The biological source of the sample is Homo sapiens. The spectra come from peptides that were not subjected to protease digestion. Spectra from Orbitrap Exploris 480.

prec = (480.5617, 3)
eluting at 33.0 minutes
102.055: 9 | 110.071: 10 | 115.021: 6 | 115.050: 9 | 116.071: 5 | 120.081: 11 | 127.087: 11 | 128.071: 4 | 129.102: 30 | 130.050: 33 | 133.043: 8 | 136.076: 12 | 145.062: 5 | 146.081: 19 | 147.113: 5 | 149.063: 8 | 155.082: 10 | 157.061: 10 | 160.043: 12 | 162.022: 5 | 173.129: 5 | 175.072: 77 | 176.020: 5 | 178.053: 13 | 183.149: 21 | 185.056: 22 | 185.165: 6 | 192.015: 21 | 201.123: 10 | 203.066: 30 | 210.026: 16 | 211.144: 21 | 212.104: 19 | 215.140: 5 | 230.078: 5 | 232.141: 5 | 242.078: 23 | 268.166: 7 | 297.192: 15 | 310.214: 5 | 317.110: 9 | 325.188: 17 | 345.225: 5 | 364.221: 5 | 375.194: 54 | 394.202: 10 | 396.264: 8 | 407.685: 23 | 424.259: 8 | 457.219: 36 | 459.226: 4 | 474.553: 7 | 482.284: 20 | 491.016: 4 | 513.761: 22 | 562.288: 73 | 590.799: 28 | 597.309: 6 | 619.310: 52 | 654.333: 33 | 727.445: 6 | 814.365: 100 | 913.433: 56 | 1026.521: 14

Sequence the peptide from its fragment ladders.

For precursor m/z 480.5617 and charge 3+: neutral mass 1438.663 Da.

In the y series, reading runs from the C-terminus and begins at water plus a proton (19.018):
y2 232.141: +213.123 = a gap (could be G + R, or N + V, in either order)
y3 345.225: +113.084 = L/I
y4 482.284: +137.059 = H
y5 597.309: +115.025 = D
y6 654.333: +57.024 = G
y7 814.365: +160.032 = C(+57.02)
y8 913.433: +99.068 = V
y9 1026.521: +113.088 = L/I
Last y -> MH+ (whole peptide): 413.15 = an open gap

b ladder (N-terminus first), start = proton (1.007):
b2 203.066: +202.059 = a gap (could be A + M, or D + S, in either order)
b 317.110: +114.044 = maybe N, or G + G

Given the precursor mass, the b ion at 317.110 and the y ion at 1026.521 break bonds that are 97.05 apart: P

What the steps support is [202.059][114.044]PLVC[Carbamidomethyl]GDHL[213.123]; they leave the rest open. Leu and Ile weigh the same, so both are written L.

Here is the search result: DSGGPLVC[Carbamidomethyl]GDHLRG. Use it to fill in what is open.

The gap of 202.059 is DS, calculated 202.059.
The gap of 114.044 is GG, calculated 114.043.
The gap of 213.123 is RG, calculated 213.123.
Total: 1438.662 Da calculated, 1438.663 Da from the precursor.

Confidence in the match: 99%
Peak annotations:
232.141 → y2
345.225 → y3
482.284 → y4
597.309 → y5
654.333 → y6
814.365 → y7
407.685 → y7++
913.433 → y8
457.219 → y8++
1026.521 → y9
513.761 → y9++
562.288 → y10++
590.799 → y11++
394.202 → y11+++
619.310 → y12++
203.066 → b2
317.110 → b4
185.056 → b2-H2O
242.078 → b3-H2O
175.072 → a2
115.050 → internal GG
127.087 → internal GP-CO
145.062 → internal SG
155.082 → internal GP
183.149 → internal PL-CO
211.144 → internal PL
212.104 → internal GGP
268.166 → internal GPL
310.214 → internal PLV
325.188 → internal GGPL
110.071 → imm. H
133.043 → imm. C(cam)